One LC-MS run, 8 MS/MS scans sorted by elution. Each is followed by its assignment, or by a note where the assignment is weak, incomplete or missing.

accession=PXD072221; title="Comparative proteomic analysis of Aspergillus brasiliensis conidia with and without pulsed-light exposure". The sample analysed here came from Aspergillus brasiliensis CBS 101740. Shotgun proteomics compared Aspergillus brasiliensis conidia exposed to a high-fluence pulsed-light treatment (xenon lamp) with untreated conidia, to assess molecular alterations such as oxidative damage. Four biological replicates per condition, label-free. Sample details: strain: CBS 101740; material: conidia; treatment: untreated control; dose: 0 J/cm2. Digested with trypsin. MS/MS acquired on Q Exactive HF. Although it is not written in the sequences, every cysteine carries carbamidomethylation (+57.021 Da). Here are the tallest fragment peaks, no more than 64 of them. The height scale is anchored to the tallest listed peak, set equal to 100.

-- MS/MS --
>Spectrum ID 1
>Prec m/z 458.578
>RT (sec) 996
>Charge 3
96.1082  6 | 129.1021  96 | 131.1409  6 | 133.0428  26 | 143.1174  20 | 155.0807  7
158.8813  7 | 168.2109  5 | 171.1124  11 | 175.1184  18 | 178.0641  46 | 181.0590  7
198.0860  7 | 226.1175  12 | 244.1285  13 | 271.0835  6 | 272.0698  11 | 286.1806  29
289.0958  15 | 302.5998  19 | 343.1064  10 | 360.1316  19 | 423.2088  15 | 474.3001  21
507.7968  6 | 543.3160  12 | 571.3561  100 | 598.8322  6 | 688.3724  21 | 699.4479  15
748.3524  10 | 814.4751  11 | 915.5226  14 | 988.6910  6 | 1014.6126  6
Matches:
1. CQAVTDKPSVIR | high, 99%
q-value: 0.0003 | Protein: Transketolase (ASPBRDRAFT_194499, A0A1L9UPI5) | Taxon: Aspergillus brasiliensis
Annotated peaks: 133.0428 is a1 | 143.1174 is internal AV-CO | 171.1124 is internal AV | 175.1184 is y1 | 244.1285 is internal DK | 271.0835 is b2-H2O | 272.0698 is b2-NH3 | 286.1806 is y5^2 | 289.0958 is b2 | 343.1064 is b3-NH3 | 360.1316 is b3 | 474.3001 is y4 | 507.7968 is y9^2 | 543.3160 is y10^2 | 571.3561 is y5 | 598.8322 is y11-NH3^2 | 699.4479 is y6 | 814.4751 is y7 | 915.5226 is y8

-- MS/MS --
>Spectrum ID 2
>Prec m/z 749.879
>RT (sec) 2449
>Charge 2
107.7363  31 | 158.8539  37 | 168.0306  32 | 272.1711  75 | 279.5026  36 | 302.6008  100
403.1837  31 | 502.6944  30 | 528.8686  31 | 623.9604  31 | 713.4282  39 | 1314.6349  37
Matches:
1. LAGNGDEESILQPR | low, 60%
Annotated peaks: 272.1711 is y2 | 713.4282 is y6 | 1314.6349 is y12

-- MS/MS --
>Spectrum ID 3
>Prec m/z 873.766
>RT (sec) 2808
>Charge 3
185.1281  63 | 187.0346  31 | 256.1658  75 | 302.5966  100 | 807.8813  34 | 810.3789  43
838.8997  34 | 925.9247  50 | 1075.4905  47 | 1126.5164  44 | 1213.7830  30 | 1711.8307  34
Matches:
1. LAALTGEISSGPGAQDEEMKDATVTK | low, 60%
Annotated peaks: 185.1281 is b2 | 256.1658 is b3 | 810.3789 is y15^2 | 838.8997 is y16^2 | 925.9247 is y18^2 | 1075.4905 is y21^2

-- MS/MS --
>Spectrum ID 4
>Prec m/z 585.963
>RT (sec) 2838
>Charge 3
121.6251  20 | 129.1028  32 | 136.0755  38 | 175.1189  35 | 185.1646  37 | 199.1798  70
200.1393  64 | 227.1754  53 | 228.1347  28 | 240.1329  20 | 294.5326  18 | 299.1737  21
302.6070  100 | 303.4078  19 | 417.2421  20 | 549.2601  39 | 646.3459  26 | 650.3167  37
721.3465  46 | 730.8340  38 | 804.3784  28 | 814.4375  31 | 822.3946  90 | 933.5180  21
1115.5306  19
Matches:
1. ILYDTNTLTATSTGER | fairly high, 90%
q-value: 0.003 | Protein: Uncharacterized protein (ASPBRDRAFT_201675, A0A1L9U1N3) | Taxon: Aspergillus brasiliensis
Annotated peaks: 136.0755 is imm. Y | 175.1189 is y1 | 199.1798 is a2 | 227.1754 is b2 | 549.2601 is y5 | 650.3167 is y6 | 721.3465 is y7 | 804.3784 is b7-NH3 | 822.3946 is y8

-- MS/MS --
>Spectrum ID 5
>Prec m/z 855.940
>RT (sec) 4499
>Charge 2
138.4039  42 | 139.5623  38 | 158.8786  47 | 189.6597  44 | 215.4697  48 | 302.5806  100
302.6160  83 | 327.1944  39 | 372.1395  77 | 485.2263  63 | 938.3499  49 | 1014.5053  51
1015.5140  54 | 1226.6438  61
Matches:
1. (+42.01)-AEEIVIDKSTFFNR | low, 60%
Annotated peaks: 372.1395 is b3 | 485.2263 is b4 | 1014.5053 is y8 | 1015.5140 is y8 iso1 | 1226.6438 is y10

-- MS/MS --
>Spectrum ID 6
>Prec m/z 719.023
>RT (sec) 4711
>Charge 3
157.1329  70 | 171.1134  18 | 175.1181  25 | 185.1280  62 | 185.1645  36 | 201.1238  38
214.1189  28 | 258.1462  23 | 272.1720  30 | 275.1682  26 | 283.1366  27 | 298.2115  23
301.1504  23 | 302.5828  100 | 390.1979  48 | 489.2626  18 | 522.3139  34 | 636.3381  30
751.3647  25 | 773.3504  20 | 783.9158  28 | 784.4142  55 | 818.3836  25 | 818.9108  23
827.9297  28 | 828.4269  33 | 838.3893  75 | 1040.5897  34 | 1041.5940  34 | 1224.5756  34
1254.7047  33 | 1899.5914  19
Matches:
1. VNSISPGYIDTGLSDFVDQK | fairly high, 90%
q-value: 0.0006 | Protein: L-xylulose reductase (ASPBRDRAFT_46084, A0A1L9UB81) | Taxon: Aspergillus brasiliensis
Annotated peaks: 214.1189 is b2 | 258.1462 is y2-NH3 | 275.1682 is y2 | 283.1366 is b3-H2O | 301.1504 is b3 | 390.1979 is y3 | 489.2626 is y4 | 636.3381 is y5 | 751.3647 is y6 | 818.9108 is y15-H2O^2 | 838.3893 is y7 | 1224.5756 is y11

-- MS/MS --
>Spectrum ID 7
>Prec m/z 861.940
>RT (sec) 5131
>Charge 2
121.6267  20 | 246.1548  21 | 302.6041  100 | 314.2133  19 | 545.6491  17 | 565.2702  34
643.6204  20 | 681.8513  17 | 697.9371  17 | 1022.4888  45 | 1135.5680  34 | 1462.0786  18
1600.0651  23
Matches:
1. TMLELITQLDGFDAR | fairly high, 90%
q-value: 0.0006 | Protein: 26S proteasome regulatory subunit 7 homolog (ASPBRDRAFT_168694, A0A1L9UVK0) | Taxon: Aspergillus brasiliensis
Annotated peaks: 246.1548 is y2 | 565.2702 is y5 | 1022.4888 is y9 | 1135.5680 is y10

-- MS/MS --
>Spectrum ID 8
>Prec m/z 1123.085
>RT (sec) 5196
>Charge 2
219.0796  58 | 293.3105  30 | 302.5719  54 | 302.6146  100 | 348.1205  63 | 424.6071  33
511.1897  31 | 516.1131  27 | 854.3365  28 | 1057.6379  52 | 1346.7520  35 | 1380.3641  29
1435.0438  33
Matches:
1. M(+15.99)AEYSVTTAFAPNFLVALVGK | low, 60%
Annotated peaks: 219.0796 is b2 | 348.1205 is b3 | 511.1897 is b4 | 1057.6379 is y10